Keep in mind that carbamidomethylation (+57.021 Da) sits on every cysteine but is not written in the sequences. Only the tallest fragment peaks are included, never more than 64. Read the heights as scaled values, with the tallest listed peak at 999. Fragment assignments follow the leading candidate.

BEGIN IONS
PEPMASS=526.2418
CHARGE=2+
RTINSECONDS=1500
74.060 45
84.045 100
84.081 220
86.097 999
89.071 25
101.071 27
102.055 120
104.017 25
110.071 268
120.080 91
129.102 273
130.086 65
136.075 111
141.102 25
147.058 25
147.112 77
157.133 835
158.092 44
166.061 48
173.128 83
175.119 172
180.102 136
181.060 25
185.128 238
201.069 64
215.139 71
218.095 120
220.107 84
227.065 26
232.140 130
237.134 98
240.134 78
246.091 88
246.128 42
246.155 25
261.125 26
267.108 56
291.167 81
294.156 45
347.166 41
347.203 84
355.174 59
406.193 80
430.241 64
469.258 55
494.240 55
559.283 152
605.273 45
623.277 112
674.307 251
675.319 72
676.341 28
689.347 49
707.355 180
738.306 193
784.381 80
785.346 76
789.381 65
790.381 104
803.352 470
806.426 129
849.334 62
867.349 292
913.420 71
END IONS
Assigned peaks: 74.06 [Imm-T]; 84.05 [Imm-E-H2O]; 86.10 [Imm-L/I]; 102.06 [Imm-E]; 157.13 [a2]; 158.09 [y1-NH3]; 175.12 [y1]; 185.13 [b2]; 246.16 [y2]; 347.20 [y3]; 430.24 [y4-CH4SO]; 494.24 [y4]; 559.28 [y5-CH4SO]; 605.27 [y5-H2O]; 623.28 [y5]; 674.31 [y6-CH4SO]; 738.31 [y6]; 803.35 [y7-CH4SO]; 849.33 [y7-H2O]; 867.35 [y7]
Putative peptide: ALEDEM(ox)TAR (0.99)
Chemical formula: C41H70N12O18S | Error: +3.7 ppm | Bonds covered: 7 of 8 | Source protein: Spectrin beta chain (MEDL_33066, A0A8S3SNE2) | Protein's organism: Mytilus edulis | Residues the ladder does not order: A1-L2

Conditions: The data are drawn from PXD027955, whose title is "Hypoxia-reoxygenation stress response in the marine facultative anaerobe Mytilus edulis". Species of origin: Mytilus edulis. Sample conditions: material: digestive gland mitochondria; extract: phosphoprotein enrichment; treatment: normoxic control. The digesting enzyme was trypsin. MS/MS acquired on Q Exactive.